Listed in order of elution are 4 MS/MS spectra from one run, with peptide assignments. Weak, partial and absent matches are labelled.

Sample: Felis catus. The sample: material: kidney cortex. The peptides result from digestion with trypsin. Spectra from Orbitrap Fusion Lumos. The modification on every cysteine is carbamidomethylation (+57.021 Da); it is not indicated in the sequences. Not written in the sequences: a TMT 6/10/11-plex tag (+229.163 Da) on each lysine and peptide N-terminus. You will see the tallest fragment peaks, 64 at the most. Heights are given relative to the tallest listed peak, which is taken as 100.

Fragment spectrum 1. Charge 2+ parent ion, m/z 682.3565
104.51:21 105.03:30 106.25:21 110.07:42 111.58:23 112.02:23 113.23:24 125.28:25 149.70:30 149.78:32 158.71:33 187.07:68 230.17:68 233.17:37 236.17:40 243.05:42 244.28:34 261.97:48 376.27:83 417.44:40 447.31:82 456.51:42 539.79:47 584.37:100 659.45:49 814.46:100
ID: unassigned

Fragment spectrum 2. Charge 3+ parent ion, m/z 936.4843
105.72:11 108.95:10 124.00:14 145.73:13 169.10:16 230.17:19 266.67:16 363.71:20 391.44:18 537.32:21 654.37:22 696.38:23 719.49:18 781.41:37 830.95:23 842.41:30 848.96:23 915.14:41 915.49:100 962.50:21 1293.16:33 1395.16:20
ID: none found

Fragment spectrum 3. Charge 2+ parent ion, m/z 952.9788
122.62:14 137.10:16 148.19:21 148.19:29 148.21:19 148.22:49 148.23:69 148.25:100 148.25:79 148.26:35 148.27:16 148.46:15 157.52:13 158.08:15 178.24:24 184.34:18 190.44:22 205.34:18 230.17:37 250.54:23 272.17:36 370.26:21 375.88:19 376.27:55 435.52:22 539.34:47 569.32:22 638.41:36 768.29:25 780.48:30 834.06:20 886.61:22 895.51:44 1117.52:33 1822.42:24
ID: unidentified

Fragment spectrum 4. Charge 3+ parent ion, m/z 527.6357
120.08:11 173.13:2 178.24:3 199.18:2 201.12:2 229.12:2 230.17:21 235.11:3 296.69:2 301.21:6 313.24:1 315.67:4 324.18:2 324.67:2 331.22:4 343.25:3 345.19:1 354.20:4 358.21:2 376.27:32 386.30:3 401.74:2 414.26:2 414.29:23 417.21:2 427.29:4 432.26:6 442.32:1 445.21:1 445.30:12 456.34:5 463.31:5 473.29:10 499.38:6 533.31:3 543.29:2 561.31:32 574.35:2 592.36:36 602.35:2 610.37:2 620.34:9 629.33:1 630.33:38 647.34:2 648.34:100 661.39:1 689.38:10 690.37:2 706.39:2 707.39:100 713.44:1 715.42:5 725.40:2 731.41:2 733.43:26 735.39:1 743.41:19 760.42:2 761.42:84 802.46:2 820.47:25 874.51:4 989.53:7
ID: no reliable match